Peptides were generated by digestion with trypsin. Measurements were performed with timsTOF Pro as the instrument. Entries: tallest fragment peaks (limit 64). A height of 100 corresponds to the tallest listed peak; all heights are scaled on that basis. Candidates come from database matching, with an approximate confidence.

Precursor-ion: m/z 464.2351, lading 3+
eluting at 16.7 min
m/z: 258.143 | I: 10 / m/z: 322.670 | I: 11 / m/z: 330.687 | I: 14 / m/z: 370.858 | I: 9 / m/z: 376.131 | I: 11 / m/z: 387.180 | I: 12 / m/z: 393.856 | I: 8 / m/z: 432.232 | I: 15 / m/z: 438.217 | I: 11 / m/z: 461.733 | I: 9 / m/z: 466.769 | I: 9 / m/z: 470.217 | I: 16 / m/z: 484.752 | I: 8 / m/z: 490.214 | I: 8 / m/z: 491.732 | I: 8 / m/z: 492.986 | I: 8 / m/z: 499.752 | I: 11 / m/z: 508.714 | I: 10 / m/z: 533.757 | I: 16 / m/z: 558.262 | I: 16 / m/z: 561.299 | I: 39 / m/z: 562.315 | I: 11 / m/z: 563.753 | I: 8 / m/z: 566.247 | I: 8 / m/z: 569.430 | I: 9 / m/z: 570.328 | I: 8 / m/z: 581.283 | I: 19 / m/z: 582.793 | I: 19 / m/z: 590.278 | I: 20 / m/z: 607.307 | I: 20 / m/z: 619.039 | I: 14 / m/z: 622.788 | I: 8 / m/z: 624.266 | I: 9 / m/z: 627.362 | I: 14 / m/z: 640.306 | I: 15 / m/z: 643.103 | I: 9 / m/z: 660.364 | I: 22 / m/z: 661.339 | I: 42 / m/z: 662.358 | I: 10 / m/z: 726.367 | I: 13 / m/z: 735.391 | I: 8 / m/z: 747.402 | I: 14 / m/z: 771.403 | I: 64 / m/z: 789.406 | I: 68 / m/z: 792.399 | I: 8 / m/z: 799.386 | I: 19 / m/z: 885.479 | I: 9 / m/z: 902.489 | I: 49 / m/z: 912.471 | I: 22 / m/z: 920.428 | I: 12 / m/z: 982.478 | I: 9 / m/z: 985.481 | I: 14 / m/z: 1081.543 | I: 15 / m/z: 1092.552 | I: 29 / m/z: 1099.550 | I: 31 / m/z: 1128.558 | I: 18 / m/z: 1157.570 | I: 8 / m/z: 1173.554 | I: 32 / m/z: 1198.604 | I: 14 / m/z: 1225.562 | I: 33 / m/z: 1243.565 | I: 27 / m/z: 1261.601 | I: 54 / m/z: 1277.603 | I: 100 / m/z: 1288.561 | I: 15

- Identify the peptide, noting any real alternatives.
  {"INNM[Oxidation]LEVEREK": "99%"}

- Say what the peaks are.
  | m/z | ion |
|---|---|
| 258.143 | y2-H2O |
| 330.687 | y5++ |
| 561.299 | y4 |
| 622.788 | b10++ |
| 660.364 | y5 |
| 771.403 | y6-H2O |
| 789.406 | y6 |
| 902.489 | y7 |
| 1277.603 | y10 |

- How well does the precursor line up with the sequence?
  Calc. m/z 464.2380, error -6.3 ppm.

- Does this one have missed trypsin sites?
  Uncut after R9; total 1.

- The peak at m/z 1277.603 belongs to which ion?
  The annotation at m/z 1277.603 is y10, which stands for the last 10 residues (NNMLEVEREK), charge 1+.